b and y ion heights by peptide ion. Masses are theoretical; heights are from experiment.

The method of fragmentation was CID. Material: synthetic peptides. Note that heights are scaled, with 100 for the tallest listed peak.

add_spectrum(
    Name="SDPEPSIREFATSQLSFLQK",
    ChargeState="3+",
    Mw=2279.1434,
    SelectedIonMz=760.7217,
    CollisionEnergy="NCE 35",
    mass=[926.5018, 1039.5494, 829.9047, 622.3559, 1067.5262, 873.4207, 735.4399, 535.3239, 1003.4969, 429.1616, 615.2935, 665.8173, 709.3333, 773.3626, 863.4985, 950.5306, 777.9174],
    rel=[100, 56, 44, 33, 33, 28, 22, 17, 17, 11, 11, 11, 11, 11, 11, 11, 6],
    ann=["y16^2", "y18^2", "b15^2", "y5", "b19^2", "b16^2", "y6", "y4", "b18^2", "b4", "b11^2", "b12^2", "b13^2", "b14^2", "y7", "y8", "y13^2"]
)

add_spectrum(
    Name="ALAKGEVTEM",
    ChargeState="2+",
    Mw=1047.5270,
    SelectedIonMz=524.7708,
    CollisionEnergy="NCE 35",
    mass=[899.4833, 441.2820, 450.2453, 669.3930, 770.4407, 864.4131, 380.1486, 279.1009, 479.2170, 570.3246, 432.7102, 185.1284, 385.7240, 489.2522, 150.0583, 665.2811, 793.3760, 384.2605, 256.1656, 608.2596, 285.6659, 397.1917, 977.4972],
    rel=[100, 82, 76, 72, 71, 47, 45, 26, 21, 19, 13, 12, 10, 10, 9, 9, 9, 8, 4, 4, 3, 3, 1],
    ann=["b9", "b5", "b9^2", "b7", "b8", "y8", "y3", "y2", "y4", "b6", "y8^2", "b2", "b8^2", "y9^2", "y1", "y6", "y7", "b4", "b3", "y5", "b6^2", "y7^2", "y9"]
)

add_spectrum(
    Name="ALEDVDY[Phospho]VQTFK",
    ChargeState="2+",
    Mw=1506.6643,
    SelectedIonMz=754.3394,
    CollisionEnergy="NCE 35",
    mass=[980.4125, 662.2789, 1194.5078, 1079.4810, 528.2664, 622.3559, 865.3856, 523.2875, 395.2289, 429.1980, 985.3914, 1113.4500, 886.3230, 643.2933, 1323.5504, 718.8209, 294.1812, 314.1711, 1214.4977, 1361.5660, 540.2441, 490.7099, 597.7576],
    rel=[100, 38, 35, 26, 23, 22, 22, 17, 14, 13, 13, 11, 10, 9, 7, 6, 5, 4, 4, 4, 3, 2, 1],
    ann=["y7", "y10^2", "y9", "y8", "b5", "y5", "y6", "y4", "y3", "b4", "b8", "b9", "b7", "b6", "y10", "y11^2", "y2", "b3", "b10", "b11", "y8^2", "y7^2", "y9^2"]
)

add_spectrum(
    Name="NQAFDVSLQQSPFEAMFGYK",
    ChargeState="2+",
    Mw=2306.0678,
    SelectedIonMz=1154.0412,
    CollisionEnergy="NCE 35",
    mass=[1089.5073, 1176.5394, 1632.7727, 1432.6566, 1131.5430, 1304.5980, 1003.4843, 1218.5750, 716.3436, 675.3097, 1545.7406, 875.4258, 514.2660, 645.3065, 1846.8680, 845.3862, 1591.7388, 1032.9904, 1731.8411, 1793.8163, 1940.8848, 1097.0197, 762.3417, 992.4546, 367.1976, 576.2413, 866.4242, 923.9376, 997.4719, 1462.6962, 1993.9364, 461.2143, 773.3740, 1662.7759, 588.7733, 652.8026, 816.8900, 1315.6277],
    rel=[100, 99, 87, 65, 61, 58, 34, 29, 27, 25, 24, 20, 16, 16, 15, 14, 14, 11, 11, 11, 11, 10, 8, 8, 6, 6, 6, 6, 6, 6, 6, 5, 5, 5, 3, 3, 3, 3],
    ann=["y9", "y10", "y14", "y12", "b10", "y11", "b9", "b11", "y6", "b6", "y13", "b8", "y4", "y5", "y16", "y7", "b14", "y18^2", "y15", "b16", "b17", "y19^2", "b7", "y8", "y3", "b5", "y15^2", "y16^2", "y17^2", "b13", "y17", "b4", "y13^2", "b15", "y10^2", "y11^2", "y14^2", "b12"]
)

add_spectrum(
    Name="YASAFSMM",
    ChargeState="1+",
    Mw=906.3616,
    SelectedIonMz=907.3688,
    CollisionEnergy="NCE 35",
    mass=[758.3178, 540.2453, 515.1993, 627.2773, 673.2684, 586.2364, 368.1308, 393.1768, 281.0988, 322.1397, 744.3055],
    rel=[100, 51, 36, 31, 25, 13, 9, 7, 4, 3, 1],
    ann=["b7", "b5", "y4", "b6", "y6", "y5", "y3", "b4", "y2", "b3", "y7"]
)

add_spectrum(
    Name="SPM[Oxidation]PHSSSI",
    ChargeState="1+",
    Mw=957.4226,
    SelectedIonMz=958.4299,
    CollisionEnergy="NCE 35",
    mass=[627.3097, 530.2569, 774.3451, 827.3352, 653.2712, 740.3032, 566.2391, 871.3978],
    rel=[100, 28, 22, 18, 15, 14, 13, 5],
    ann=["y6", "y5", "y7", "b8", "b6", "b7", "b5", "y8"]
)

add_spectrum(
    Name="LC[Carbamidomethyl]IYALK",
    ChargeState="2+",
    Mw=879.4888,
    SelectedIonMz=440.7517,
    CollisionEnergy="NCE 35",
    mass=[607.3813, 274.1220, 494.2973, 767.4120, 384.2097, 331.2340, 387.2061, 621.3065, 260.1969, 734.3906, 147.1128, 550.2694],
    rel=[100, 37, 24, 24, 9, 5, 5, 4, 3, 3, 2, 2],
    ann=["y5", "b2", "y4", "y6", "y6^2", "y3", "b3", "b5", "y2", "b6", "y1", "b4"]
)

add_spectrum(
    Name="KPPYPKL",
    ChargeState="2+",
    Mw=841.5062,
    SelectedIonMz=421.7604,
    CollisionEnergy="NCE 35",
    mass=[714.4185, 357.2496, 617.3657, 226.1550, 356.2130, 486.2711, 711.4188, 583.3239, 132.1019, 309.1865, 323.2078, 520.3130, 243.6392, 260.1969, 292.1656],
    rel=[100, 91, 50, 38, 33, 33, 25, 20, 9, 6, 6, 5, 3, 3, 2],
    ann=["y6", "y3", "y5", "b2", "b6^2", "b4", "b6", "b5", "y1", "y5^2", "b3", "y4", "b4^2", "y2", "b5^2"]
)

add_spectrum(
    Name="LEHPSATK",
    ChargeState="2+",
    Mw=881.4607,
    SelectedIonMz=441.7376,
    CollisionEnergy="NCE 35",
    mass=[320.6743, 503.2824, 640.3413, 380.1928, 243.1339, 385.1956, 736.3624, 406.2296, 147.1128, 769.3839, 248.1605, 318.1610, 635.3148, 252.1448, 319.1976],
    rel=[100, 73, 54, 38, 17, 17, 8, 7, 3, 3, 2, 2, 2, 1, 1],
    ann=["y6^2", "y5", "y6", "b3", "b2", "y7^2", "b7", "y4", "y1", "y7", "y2", "b6^2", "b6", "y5^2", "y3"]
)

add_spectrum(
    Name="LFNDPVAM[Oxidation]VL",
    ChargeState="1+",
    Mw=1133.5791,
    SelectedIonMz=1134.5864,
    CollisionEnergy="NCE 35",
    mass=[1003.4918, 904.4233, 645.3640, 757.3879, 686.3508, 874.4339, 760.3909, 490.2296, 378.2057, 1021.5023, 449.2428],
    rel=[100, 53, 36, 29, 26, 11, 9, 5, 2, 2, 1],
    ann=["b9", "b8", "y6", "b7", "b6", "y8", "y7", "b4", "y3", "y9", "y4"]
)

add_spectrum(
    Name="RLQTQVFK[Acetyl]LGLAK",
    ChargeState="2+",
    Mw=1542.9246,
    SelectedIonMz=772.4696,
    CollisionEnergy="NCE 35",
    mass=[1043.5996, 1156.6837, 1326.7892, 1213.7052, 1397.8263, 607.3562, 873.4941, 726.4257, 388.2554, 522.3035, 501.3395, 818.5134, 671.4450, 627.3573, 578.8455, 398.2510, 499.2987, 699.4168, 663.8983, 331.2340, 917.5818, 1045.6405, 1146.6881, 1387.8308, 218.1499, 270.1924, 523.3239, 573.8477, 694.4190, 1274.7467, 637.8770],
    rel=[100, 94, 93, 82, 77, 69, 56, 42, 40, 39, 35, 27, 25, 17, 15, 12, 11, 11, 10, 9, 8, 7, 7, 7, 3, 2, 2, 2, 2, 2, 1],
    ann=["b8", "b9", "b11", "b10", "b12", "b10^2", "b7", "b6", "y4", "b8^2", "y5", "y7", "y6", "b5", "b9^2", "b3", "b4", "b12^2", "b11^2", "y3", "y8", "y9", "y10", "y12", "y2", "b2", "y9^2", "y10^2", "y12^2", "y11", "y11^2"]
)

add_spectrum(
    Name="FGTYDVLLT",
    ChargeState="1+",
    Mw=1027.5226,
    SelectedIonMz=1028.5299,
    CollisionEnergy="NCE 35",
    mass=[909.4716, 796.3876, 881.4615, 683.3035, 584.2351, 824.4400, 445.3021],
    rel=[100, 39, 13, 11, 7, 2, 1],
    ann=["b8", "b7", "y8", "b6", "b5", "y7", "y4"]
)